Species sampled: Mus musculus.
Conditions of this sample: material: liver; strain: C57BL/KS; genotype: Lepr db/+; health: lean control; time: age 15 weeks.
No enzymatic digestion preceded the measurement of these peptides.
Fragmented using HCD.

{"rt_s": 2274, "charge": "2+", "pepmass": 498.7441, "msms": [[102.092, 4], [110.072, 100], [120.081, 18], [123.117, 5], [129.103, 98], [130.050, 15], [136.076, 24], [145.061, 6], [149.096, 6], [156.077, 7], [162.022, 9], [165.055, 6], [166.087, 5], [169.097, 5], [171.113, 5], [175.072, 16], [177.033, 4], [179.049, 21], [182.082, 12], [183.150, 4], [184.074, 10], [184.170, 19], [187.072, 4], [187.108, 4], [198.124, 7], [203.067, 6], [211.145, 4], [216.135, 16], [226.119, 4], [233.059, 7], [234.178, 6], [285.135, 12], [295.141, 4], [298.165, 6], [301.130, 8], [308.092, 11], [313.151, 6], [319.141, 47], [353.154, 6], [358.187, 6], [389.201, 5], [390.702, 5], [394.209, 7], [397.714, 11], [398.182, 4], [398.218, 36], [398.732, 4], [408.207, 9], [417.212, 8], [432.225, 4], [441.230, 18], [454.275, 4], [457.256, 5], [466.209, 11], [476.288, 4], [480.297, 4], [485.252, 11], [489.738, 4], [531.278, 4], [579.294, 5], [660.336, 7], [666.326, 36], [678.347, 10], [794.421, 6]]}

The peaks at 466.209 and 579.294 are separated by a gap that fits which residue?
The gap comes to 113.085. The residue that fits is leucine or isoleucine (L/I), residue mass 113.084.

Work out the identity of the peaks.
- 182.082: y1
- 319.141: y2
- 466.209: y3
- 579.294: y4
- 666.326: y5
- 794.421: y6
- 397.714: y6^2
- 441.230: y7^2
- 203.067: b2
- 531.278: b5
- 678.347: b6
- 408.207: b7^2
- 301.130: y2-18
- 389.201: y6-17^2
- 432.225: y7-18^2
- 313.151: b3-18
- 660.336: b6-18
- 175.072: a2
- 489.738: precursor-18^2
- 198.124: int SK-18
- 216.135: int SK
- 285.135: int FH
- 398.218: int LFH
- 476.288: int KSLF
- 485.252: int SLFH
- 110.072: imm H
- 120.081: imm F
- 136.076: imm Y

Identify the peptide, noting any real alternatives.
DSKSLFHY 99%